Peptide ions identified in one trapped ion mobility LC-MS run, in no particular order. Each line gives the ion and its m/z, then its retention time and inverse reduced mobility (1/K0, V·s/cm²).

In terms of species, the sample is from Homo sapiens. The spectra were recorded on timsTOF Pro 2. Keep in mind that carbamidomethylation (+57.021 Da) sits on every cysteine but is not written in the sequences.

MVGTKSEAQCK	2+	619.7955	25.8	0.904
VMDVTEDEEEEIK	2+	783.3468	47.7	1.024
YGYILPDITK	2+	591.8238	76.5	0.907
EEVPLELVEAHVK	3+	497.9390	74.3	0.818
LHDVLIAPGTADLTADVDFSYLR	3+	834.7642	102.3	0.996
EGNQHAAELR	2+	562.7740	9.6	0.873
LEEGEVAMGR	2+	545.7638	31.7	0.864
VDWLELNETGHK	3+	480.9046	61.9	0.776
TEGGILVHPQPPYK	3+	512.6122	48.8	0.856
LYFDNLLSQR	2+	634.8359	82.9	0.948
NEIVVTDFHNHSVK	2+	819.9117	37.4	1.104
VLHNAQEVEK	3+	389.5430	11.6	0.726
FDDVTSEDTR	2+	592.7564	24.0	0.882
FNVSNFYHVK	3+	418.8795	58.0	0.734
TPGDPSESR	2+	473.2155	9.6	0.772